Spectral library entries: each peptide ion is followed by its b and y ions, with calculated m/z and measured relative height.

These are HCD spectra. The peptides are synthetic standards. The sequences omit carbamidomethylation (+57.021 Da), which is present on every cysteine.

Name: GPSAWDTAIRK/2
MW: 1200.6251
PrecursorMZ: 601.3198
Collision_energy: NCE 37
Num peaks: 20
155.081 57 b_2
242.114 53 b_3
303.214 14 y_2
313.151 13 b_4
352.208 1 y_6²⁺
416.298 7 y_3
445.248 5 y_7²⁺
480.767 5 y_8²⁺
487.335 16 y_4
499.230 6 b_5
524.283 2 y_9²⁺
528.267 1 b_10²⁺
572.809 7 y_10²⁺
588.383 89 y_5
614.257 4 b_6
703.410 92 y_6
889.489 100 y_7
960.526 40 y_8
1047.558 59 y_9
1055.527 1 b_10

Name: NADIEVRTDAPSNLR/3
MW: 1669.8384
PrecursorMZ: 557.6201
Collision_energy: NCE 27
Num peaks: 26
175.119 1 y_1
186.087 23 b_2
288.203 1 y_2
293.669 8 y_5²⁺
301.114 8 b_3
329.188 1 y_6²⁺
402.246 1 y_3
414.198 2 b_4
489.278 2 y_4
507.746 1 b_9²⁺
515.275 6 y_9²⁺
543.241 1 b_5
564.810 19 y_10²⁺
586.331 8 y_5
629.331 39 y_11²⁺
642.309 1 b_6
657.368 7 y_6
685.873 36 y_12²⁺
743.386 100 y_13²⁺
748.871 1 b_14²⁺
772.395 1 y_7
778.905 16 y_14²⁺
798.410 1 b_7
873.442 1 y_8
1014.485 1 b_9
1085.522 1 b_10

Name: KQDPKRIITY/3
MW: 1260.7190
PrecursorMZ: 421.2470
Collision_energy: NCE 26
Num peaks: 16
182.081 8 y_1
257.161 1 b_2
283.129 6 y_2
372.188 37 b_3
377.222 1 b_6²⁺
396.213 1 y_3
397.250 1 y_6²⁺
433.764 1 b_7²⁺
445.777 100 y_7²⁺
490.306 2 b_8²⁺
503.290 1 y_8²⁺
540.830 5 b_9²⁺
567.319 1 y_9²⁺
665.398 2 y_5
793.493 1 y_6
890.546 1 y_7

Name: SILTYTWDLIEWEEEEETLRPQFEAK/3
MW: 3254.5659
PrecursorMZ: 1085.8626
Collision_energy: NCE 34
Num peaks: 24
147.113 12 y_1
201.123 100 b_2
218.150 16 y_2
314.207 29 b_3
360.190 9 y_6²⁺
415.255 15 b_4
494.261 12 y_4
719.372 29 y_6
803.391 10 y_13²⁺
867.913 8 y_14²⁺
875.473 18 y_7
960.952 15 y_15²⁺
988.557 8 y_8
1025.474 12 y_16²⁺
1082.016 10 y_17²⁺
1089.605 19 y_9
1138.558 15 y_18²⁺
1196.071 13 y_19²⁺
1218.648 18 y_10
1289.111 11 y_20²⁺
1347.690 15 y_11
1476.733 9 y_12
1605.776 18 y_13
1920.897 8 y_15